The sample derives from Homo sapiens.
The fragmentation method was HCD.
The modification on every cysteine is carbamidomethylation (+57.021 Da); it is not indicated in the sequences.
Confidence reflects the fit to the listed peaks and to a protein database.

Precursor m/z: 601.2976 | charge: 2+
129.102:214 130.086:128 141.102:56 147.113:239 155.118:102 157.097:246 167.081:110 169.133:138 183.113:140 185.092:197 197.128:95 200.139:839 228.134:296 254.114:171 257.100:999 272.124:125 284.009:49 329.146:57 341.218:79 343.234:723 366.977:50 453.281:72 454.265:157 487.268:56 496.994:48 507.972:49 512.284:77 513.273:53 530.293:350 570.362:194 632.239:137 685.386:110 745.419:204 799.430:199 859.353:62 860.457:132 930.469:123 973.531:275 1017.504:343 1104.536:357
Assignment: PSSMNDVQPVK - 99%
Mods: none
Molecular formula: C50H84N14O18S
Explained intensity: 65%
Cleavages seen: 8 of 10
Source protein: Uncharacterized protein C12orf50 (C12orf50, Q8NA57)
Species: Homo sapiens
Measured neutral mass: 1200.581 Da
Order taken from the database: V7-Q8, P9-V10
Fragment ions: internal VQ-CO 200.14, y3 343.23, y10 1104.54, y9 1017.50, internal VQ 228.13, a2 157.10, y1 147.11, y1-H2O 129.10, y7 799.43, b2 185.09, y5 570.36, b3-H2O 254.11, y4-NH3 454.27, internal PV-CO 169.13, b6 632.24, y1-NH3 130.09, b3 272.12, y8 930.47, y6 685.39, b2-H2O 167.08, internal PV 197.13, y4-H2O 453.28, internal NDV 329.15